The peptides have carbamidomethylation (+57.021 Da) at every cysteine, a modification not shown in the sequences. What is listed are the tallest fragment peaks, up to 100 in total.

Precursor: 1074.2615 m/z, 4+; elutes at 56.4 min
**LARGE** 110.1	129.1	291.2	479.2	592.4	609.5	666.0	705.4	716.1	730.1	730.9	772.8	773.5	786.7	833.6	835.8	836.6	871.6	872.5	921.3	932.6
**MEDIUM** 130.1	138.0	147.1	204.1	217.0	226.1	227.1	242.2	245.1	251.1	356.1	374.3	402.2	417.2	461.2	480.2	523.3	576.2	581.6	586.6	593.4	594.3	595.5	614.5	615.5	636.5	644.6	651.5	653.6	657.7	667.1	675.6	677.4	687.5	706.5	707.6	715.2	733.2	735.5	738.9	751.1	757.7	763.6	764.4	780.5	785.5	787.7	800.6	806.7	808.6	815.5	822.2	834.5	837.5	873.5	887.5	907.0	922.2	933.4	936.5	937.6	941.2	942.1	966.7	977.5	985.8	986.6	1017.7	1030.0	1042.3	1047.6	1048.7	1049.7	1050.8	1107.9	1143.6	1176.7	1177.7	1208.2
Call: LKCGSGPVHISGQHLVAVEEDAESEDEDEEDVKLLGMSGK - high
Modified residues: only the fixed ones
Chemical formula: C179H289N49O69S2
Intensity explained: 40%
Measured neutral mass: 4293.017 Da
Residues whose order the peaks leave open: L1-K2, G4-H9, I10-H14, A17-V18, E19-D28, G36-M37
Marked peaks: 129.1 [y1-H2O], 786.7 [b15++], 479.2 [y5], 833.6 [y8], 705.4 [y7], 291.2 [y3], 835.8 [b16++], 730.1 [b14++], 592.4 [y6], 921.3 [b18++], 110.1 [immonium H], 932.6 [y9], 706.5 [y7 isotope], 834.5 [y8 isotope], 242.2 [b2], 1047.6 [y10], 653.6 [y12++], 480.2 [y5 isotope], 204.1 [y2], 1176.7 [y11], 1048.7 [y10 isotope], 936.5 [b9], 933.4 [y9 isotope], 147.1 [y1], 1177.7 [y11 isotope], 402.2 [b3], 374.3 [a3], 461.2 [y5-H2O], 815.5 [y8-H2O]

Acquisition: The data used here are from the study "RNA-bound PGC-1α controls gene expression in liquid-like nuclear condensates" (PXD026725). The biological source of the sample is Mus musculus. The protease here was trypsin. Expect fragment mass errors of up to 0.5 m/z.